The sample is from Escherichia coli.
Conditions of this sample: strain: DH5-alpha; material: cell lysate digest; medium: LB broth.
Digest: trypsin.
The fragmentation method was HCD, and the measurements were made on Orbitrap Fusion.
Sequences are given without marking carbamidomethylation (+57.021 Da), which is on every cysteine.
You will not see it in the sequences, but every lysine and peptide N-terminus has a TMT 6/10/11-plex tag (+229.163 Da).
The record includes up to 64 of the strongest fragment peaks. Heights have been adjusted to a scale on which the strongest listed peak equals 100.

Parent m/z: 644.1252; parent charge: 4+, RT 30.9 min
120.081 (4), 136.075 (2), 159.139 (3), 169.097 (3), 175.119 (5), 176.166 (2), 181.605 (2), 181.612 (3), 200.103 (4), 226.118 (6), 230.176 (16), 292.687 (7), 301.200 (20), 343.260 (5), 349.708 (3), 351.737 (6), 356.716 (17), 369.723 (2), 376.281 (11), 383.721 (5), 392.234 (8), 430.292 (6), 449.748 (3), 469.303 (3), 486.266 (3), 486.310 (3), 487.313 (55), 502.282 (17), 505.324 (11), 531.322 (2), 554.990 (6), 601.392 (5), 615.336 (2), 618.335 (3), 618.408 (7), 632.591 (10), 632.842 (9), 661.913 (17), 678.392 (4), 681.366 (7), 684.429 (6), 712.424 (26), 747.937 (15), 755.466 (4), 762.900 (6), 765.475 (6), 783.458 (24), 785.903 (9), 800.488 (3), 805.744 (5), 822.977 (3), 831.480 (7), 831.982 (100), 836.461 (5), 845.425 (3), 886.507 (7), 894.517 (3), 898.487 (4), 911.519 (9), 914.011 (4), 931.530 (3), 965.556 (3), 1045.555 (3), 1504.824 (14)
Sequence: LSGPQAQPAGDKAEFIEK [99%]
Mods: only the fixed ones; Chemical formula: C107[13C]12H192N25[15N]3O34; Calculated mass: 2572.4469 Da; Mass error: +9.6 ppm; Intensity explained: 60%; Backbone bonds with an ion: 14 of 17; Source protein: 6-phosphogluconate dehydrogenase, decarboxylating (gnd, P00350); Position in protein: 303-320; Neutral mass: 2572.472 Da; Termini: one end was not made by the enzyme; Residues whose order the peaks leave open: P4-Q5, P8-A9, G10-D11
Peak assignments:
immonium F 120.08
int(PA) 169.10
int(QA) 200.10
int(PQ) 226.12
b1 343.26
y1 376.28
b2 430.29
b3-H2O 469.30
b3 487.31
y2 505.32
y11^3+ 554.99
y3 618.41
y7^2+ 661.91
a5 684.43
b5 712.42
y9^2+ 747.94
a6 755.47
y4 765.48
b6 783.46
y11-H2O^2+ 822.98
b13-H2O^2+ 831.48
y11^2+ 831.98
y5 894.52
b7 911.52
y13^2+ 931.53
y6 965.56